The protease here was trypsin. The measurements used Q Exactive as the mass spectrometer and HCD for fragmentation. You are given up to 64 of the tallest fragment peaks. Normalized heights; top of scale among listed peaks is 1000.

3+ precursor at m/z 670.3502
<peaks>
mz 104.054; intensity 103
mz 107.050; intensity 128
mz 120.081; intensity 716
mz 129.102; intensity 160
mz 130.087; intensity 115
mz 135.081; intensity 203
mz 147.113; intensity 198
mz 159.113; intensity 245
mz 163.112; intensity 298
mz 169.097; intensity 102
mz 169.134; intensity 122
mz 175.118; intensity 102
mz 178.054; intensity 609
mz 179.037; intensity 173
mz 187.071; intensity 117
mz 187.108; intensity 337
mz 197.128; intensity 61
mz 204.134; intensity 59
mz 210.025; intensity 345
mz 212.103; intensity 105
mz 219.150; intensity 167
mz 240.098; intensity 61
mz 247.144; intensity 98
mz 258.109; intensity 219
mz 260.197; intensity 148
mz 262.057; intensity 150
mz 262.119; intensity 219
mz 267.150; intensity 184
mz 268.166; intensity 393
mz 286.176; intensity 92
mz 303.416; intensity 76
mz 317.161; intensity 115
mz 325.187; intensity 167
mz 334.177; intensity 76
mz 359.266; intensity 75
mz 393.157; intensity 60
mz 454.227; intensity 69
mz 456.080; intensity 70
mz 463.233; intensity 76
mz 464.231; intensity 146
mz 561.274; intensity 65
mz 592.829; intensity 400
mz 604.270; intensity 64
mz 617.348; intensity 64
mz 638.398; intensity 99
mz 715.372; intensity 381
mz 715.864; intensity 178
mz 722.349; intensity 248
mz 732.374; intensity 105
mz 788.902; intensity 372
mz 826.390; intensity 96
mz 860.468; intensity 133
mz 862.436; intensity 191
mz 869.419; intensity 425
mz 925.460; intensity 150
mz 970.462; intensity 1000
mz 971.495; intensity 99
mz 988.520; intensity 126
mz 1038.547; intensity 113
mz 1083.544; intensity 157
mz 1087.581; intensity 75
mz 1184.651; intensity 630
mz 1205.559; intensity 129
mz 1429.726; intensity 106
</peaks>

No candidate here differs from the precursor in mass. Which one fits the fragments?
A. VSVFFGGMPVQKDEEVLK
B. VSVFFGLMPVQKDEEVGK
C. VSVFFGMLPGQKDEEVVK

Answer: A, VSVFFGGMPVQKDEEVLK.

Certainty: almost certain
Fragment matches:
| m/z | ion |
|---|---|
| 104.054 | immonium M |
| 120.081 | immonium F |
| 129.102 | y1-H2O |
| 130.087 | y1-NH3 |
| 147.113 | y1 |
| 159.113 | a2 |
| 169.097 | b2-H2O |
| 169.134 | internal-PV-CO |
| 187.108 | b2 |
| 197.128 | internal-PV |
| 219.150 | internal-VF-CO |
| 247.144 | internal-VF |
| 260.197 | y2 |
| 262.119 | internal-FGG |
| 268.166 | b3-H2O |
| 286.176 | b3 |
| 325.187 | internal-PVQ |
| 334.177 | internal-SVF |
| 359.266 | y3 |
| 393.157 | internal-FGGM |
| 592.829 | y10++ |
| 617.348 | y5 |
| 715.372 | y13++ |
| 732.374 | y6 |
| 788.902 | y14++ |
| 860.468 | y7 |
| 862.436 | y15++ |
| 971.495 | y8-NH3 |
| 988.520 | y8 |
| 1087.581 | y9 |
| 1184.651 | y10 |
| 1429.726 | y13 |